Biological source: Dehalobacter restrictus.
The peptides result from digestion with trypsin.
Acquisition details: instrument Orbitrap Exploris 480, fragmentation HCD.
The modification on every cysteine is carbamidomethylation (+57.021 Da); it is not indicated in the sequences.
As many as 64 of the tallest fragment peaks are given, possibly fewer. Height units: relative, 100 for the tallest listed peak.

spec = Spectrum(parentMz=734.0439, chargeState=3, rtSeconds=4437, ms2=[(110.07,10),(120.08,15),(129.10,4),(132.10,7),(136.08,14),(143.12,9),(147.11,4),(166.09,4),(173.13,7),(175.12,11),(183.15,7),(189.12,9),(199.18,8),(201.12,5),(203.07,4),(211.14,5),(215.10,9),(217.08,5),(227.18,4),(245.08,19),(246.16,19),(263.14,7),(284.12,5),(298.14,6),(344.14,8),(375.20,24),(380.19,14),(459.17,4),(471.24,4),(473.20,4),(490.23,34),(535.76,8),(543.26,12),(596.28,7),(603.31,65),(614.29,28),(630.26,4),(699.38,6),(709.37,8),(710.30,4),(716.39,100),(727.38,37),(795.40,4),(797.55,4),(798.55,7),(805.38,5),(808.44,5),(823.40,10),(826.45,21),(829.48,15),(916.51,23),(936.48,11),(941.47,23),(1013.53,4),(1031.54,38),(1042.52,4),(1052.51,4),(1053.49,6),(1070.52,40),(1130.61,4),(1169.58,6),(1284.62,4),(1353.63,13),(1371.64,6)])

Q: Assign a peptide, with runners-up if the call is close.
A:
1) ELHYAIVDEVDSILIDEAR (99%)

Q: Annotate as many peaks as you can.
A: y6 = 716.39, y5 = 603.31, b9 = 1070.52, y9 = 1031.54, b6 = 727.38, y4 = 490.23, b5 = 614.29, y3 = 375.20, y8 = 916.51, b8 = 941.47, b7 = 826.45, int DE = 245.08, y2 = 246.16, y7 = 829.48, b3 = 380.19, imm Y = 136.08, b12-H2O = 1353.63, b4 = 543.26, y1 = 175.12, imm H = 110.07, int VD = 215.10, b9²⁺ = 535.76, int VDE = 344.14, b6-H2O = 709.37, int IL-CO = 199.18, b5-H2O = 596.28, int SI-CO = 173.13, b12 = 1371.64, b10 = 1169.58, a6 = 699.38, int SI = 201.12, int DE-CO = 217.08, b7-H2O = 808.44, int DS = 203.07, a9 = 1042.52, y9-H2O = 1013.53, y4-NH3 = 473.20, y10 = 1130.61, int IL = 227.18, b8²⁺ = 471.24, int DEVD = 459.17, b11 = 1284.62, b9-H2O = 1052.51

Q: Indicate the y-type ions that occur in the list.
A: y1, y2, y3, y4, y5, y6, y7, y8, y9 and y10.

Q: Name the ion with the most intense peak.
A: The peak at m/z 716.39 is the ion y6, which here means the last 6 residues (LIDEAR), charge 1+.

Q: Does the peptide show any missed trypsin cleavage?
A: Count: 0.